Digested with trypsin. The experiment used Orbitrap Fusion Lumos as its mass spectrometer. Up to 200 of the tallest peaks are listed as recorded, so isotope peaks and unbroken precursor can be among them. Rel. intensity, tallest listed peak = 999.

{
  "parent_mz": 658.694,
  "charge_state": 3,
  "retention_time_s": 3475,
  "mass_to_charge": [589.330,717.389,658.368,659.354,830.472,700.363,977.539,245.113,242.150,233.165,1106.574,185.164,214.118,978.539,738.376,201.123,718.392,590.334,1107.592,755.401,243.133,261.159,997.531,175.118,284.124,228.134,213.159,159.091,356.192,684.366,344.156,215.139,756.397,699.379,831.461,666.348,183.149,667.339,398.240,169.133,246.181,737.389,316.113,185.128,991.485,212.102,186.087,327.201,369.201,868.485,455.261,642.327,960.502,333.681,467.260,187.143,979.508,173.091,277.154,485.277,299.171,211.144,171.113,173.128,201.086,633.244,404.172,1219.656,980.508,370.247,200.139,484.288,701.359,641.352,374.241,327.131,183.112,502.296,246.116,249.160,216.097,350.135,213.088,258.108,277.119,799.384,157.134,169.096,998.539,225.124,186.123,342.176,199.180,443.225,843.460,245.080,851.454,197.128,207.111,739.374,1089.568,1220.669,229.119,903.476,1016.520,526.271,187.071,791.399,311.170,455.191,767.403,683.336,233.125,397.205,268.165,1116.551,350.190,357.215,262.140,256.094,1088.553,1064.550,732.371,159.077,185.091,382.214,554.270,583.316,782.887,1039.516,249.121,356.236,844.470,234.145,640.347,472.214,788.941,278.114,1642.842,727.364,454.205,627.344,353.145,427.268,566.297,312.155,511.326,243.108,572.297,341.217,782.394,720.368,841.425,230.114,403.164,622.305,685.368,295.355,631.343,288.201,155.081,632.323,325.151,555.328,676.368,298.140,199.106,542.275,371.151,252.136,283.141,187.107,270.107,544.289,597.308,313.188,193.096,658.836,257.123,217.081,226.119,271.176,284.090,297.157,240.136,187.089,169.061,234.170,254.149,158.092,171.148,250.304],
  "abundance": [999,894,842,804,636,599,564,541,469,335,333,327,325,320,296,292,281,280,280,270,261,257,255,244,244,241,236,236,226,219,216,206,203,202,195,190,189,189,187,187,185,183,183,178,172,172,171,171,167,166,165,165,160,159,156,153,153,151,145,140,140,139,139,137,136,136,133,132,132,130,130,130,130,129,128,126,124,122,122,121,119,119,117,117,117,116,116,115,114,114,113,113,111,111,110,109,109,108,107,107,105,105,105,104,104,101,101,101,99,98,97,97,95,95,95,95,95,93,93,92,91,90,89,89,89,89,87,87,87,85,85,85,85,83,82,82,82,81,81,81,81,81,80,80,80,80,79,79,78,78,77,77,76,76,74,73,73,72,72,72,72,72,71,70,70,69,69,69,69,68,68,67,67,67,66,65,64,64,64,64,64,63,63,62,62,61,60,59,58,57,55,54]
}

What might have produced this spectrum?
LQNVQTALEFLQSQQVK
ID confidence: very high, 99%

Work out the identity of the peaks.
y2 at 246.181, y3 at 374.241, y4 at 502.296, y5 at 589.330, y6 at 717.389, y7 at 830.472, y8 at 977.539, y9 at 1106.574, y10 at 1219.656, b2 at 242.150, b3 at 356.192, b4 at 455.261, b5 at 583.316, b6 at 684.366, b7 at 755.401, b8 at 868.485, b9 at 997.531, y3-NH3 at 357.215, y4-H2O at 484.288, y5-NH3 at 572.297, y6-H2O at 699.379, y6-NH3 at 700.363, y6-H2O^2 at 350.190, b2-NH3 at 225.124, b5-NH3 at 566.297, b6-NH3 at 667.339, b7-H2O at 737.389, b7-NH3 at 738.376, b8-NH3 at 851.454, a4 at 427.268, TA-H2O internal at 155.081, AL-CO internal at 157.134, TA internal at 173.091, AL internal at 185.128, NV-CO internal at 186.123, VQ-CO internal at 200.139, QT-H2O internal at 212.102, NV internal at 214.118, LE-CO internal at 215.139, QS internal at 216.097, VQ internal at 228.134, QT internal at 230.114, FL-CO internal at 233.165, QN internal at 243.108, LE internal at 243.133, EF-CO internal at 249.121, QQ internal at 257.123, FL internal at 261.159, EF internal at 277.119, QNV internal at 342.176, QSQ internal at 344.156, NVQT internal at 443.225, QSQQ internal at 472.214, FL-CO internal M+1 at 234.170, y5 M+1 at 590.334, b6 M+1 at 685.368, y6 M+1 at 718.392, b7-NH3 M+1 at 739.374, y8 M+1 at 978.539, b9 M+1 at 998.539, y10 M+1 at 1220.669

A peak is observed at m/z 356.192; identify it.
At m/z 356.192: b3, corresponding to the first 3 residues (LQN), charge 1+.